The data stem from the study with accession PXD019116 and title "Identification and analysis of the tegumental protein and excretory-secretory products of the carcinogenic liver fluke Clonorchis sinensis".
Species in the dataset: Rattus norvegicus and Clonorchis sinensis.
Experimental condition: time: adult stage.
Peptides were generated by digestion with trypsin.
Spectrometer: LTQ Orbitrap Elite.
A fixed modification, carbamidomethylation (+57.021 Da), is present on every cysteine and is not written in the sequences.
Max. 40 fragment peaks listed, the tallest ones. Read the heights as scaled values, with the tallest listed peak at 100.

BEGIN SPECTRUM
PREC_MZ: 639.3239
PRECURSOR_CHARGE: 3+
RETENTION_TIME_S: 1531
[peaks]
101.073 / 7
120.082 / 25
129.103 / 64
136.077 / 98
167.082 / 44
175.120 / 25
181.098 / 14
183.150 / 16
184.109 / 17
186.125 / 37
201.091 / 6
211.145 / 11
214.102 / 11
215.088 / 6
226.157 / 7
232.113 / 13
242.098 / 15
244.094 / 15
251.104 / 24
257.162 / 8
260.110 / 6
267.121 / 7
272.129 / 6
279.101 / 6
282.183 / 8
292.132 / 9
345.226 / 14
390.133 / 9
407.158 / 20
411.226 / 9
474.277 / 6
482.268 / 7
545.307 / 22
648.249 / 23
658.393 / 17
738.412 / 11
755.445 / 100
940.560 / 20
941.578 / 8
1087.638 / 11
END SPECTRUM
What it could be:
  QMYQDYFGKPLAEAVR | 99%
Modified residues: none
Chemical formula: C87H130N22O25S
Neutral mass: 1914.950 Da
Fragment ions:
  755.445 y7+
  136.077 immonium Y
  186.125 internal GK
  175.120 y1+
  120.082 immonium F
  251.104 internal DY-CO
  648.249 b5-H2O+
  545.307 y5+
  407.158 internal YQD
  940.560 y9+
  658.393 y6+
  183.150 internal PL-CO
  242.098 b2-H2O+
  244.094 internal QD
  345.226 y3+
  232.113 a2+
  738.412 y7-NH3+
  211.145 internal PL
  1087.638 y10+
  411.226 internal PLAE
  292.132 internal YQ
  257.162 y2-NH3+
  282.183 internal PLA
  226.157 internal KP
  101.073 a1+
  279.101 internal DY
  260.110 b2+